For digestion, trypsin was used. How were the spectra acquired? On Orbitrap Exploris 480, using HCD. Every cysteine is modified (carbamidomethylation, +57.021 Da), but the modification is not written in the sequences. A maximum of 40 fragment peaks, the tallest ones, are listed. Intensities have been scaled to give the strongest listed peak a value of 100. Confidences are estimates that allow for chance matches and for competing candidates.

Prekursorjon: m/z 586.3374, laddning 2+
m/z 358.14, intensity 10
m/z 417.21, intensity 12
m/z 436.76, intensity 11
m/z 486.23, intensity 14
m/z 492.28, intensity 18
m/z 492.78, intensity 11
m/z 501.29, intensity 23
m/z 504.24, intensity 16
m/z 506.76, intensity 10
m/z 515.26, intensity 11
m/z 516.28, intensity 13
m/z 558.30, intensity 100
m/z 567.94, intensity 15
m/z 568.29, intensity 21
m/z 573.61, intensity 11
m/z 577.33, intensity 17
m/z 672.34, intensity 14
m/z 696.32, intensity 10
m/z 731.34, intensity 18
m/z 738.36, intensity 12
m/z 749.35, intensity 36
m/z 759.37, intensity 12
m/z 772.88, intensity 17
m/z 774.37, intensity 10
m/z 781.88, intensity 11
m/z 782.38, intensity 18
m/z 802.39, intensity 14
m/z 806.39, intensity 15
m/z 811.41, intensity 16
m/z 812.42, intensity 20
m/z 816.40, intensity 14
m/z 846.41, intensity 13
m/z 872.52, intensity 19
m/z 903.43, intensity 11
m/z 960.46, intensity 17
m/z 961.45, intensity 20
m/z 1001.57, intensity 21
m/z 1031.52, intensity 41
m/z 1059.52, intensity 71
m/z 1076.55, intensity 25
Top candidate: AVESGDKKPIK (confidence 0.60)
Peak assignments: 436.76 y8^2+; 492.28 y9-18^2+; 492.78 y9-17^2+; 501.29 y9^2+; 577.33 precursor-18^2+; 872.52 y8; 1001.57 y9